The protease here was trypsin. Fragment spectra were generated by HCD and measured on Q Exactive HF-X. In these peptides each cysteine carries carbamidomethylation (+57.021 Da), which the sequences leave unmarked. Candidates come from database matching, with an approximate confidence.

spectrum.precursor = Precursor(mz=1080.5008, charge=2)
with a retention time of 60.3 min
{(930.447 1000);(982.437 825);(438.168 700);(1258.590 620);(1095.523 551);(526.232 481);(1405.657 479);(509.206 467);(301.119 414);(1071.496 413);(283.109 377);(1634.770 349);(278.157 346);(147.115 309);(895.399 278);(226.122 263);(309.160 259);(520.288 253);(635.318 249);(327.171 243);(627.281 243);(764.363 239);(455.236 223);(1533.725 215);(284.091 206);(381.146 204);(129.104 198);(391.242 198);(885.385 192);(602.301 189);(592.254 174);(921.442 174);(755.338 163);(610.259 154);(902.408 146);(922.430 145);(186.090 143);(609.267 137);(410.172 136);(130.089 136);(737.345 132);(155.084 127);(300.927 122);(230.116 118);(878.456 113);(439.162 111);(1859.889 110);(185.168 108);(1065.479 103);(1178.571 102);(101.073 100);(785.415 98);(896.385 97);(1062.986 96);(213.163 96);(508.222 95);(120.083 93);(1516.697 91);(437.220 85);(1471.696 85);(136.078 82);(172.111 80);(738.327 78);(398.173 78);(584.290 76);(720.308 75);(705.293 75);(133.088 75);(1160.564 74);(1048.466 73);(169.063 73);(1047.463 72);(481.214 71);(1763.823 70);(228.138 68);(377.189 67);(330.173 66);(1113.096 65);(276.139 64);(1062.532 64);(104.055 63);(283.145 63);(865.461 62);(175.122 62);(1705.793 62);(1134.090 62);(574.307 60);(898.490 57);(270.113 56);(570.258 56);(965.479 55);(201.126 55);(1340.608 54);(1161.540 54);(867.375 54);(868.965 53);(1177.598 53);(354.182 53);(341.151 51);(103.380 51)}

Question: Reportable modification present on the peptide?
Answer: None.

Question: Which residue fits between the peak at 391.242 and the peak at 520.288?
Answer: The spacing comes out at 129.046. That corresponds to glutamate (E), residue mass 129.043.

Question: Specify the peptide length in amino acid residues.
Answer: Number of residues: 19.

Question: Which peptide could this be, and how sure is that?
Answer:
- QGDPGATQFYLSMEDELMK (prob. 99%)

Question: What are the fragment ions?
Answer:
147.115  y1
278.157  y2
391.242  y3
520.288  y4
635.318  y5
764.363  y6
895.399  y7
982.437  y8
1095.523  y9
1258.590  y10
1405.657  y11
1533.725  y12
1634.770  y13
1705.793  y14
1859.889  y16
930.447  y16^2
186.090  b2
301.119  b3
398.173  b4
526.232  b6
627.281  b7
755.338  b8
902.408  b9
1065.479  b10
1178.571  b11
129.104  y1-H2O
130.089  y1-NH3
1516.697  y12-NH3
921.442  y16-H2O^2
169.063  b2-NH3
283.109  b3-H2O
284.091  b3-NH3
381.146  b4-NH3
438.168  b5-NH3
508.222  b6-H2O
509.206  b6-NH3
609.267  b7-H2O
610.259  b7-NH3
885.385  b9-NH3
1047.463  b10-H2O
1160.564  b11-H2O
1161.540  b11-NH3
101.073  a1
1071.496  precursor-H2O^2
155.084  internal-PG
201.126  internal-LS
226.122  internal-PGA
230.116  internal-TQ
270.113  internal-GDP
276.139  internal-QF
327.171  internal-PGAT
341.151  internal-DPGA
377.189  internal-TQF
602.301  internal-PGATQF
104.055  imm. M
120.083  imm. F
136.078  imm. Y
1048.466  b10-H2O isotope